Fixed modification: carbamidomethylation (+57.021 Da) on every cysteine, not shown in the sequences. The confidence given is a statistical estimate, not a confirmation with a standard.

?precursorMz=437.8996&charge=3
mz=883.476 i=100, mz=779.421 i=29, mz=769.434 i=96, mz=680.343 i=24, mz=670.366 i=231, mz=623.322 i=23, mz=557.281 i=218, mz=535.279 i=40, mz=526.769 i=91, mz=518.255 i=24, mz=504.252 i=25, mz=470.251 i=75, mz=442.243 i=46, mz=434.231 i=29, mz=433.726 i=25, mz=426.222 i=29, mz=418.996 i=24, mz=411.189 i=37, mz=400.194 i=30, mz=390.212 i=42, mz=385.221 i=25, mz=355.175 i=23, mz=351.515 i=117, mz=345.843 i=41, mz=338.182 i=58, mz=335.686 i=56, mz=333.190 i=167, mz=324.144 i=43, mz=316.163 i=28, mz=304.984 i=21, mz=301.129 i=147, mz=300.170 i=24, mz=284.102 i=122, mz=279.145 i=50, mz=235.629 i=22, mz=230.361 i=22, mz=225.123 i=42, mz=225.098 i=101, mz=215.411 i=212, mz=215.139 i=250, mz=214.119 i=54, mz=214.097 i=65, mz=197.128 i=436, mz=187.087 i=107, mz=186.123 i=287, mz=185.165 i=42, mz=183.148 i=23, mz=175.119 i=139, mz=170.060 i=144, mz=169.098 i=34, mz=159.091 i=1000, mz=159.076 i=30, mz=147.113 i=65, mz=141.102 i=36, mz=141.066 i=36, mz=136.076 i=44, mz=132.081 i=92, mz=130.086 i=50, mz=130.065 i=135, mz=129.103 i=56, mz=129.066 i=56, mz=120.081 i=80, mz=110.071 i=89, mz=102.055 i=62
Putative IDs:
* ELWNVLSHWK	99%
Modified residues: none; Formula: C63H90N16O15; Mass error: -0.1 ppm; Bond coverage: 8 of 9; Observed mass: 1310.677 Da; Order not fixed by the main ion series: E1-L2
Interpreted peaks: 102.06 (a1), 110.07 (immonium H), 129.10 (y1-H2O), 130.09 (y1-NH3), 147.11 (y1), 159.09 (immonium W), 186.12 (int. NV-CO), 214.12 (int. NV), 215.14 (a2), 225.10 (int. SH), 225.12 (b2-H2O), 235.63 (y3++), 279.15 (y4++), 300.17 (int. LW), 301.13 (int. WN), 316.16 (y2-NH3), 324.14 (int. HW), 333.19 (y2), 335.69 (y5++), 338.18 (int. LSH), 385.22 (y6++), 433.73 (y7-NH3++), 442.24 (y7++), 470.25 (y3), 526.77 (y8-NH3++), 535.28 (y8++), 557.28 (y4), 670.37 (y5), 769.43 (y6), 883.48 (y7)

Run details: The sample was digested using trypsin. Spectra were acquired by HCD fragmentation; the instrument was Q Exactive HF-X.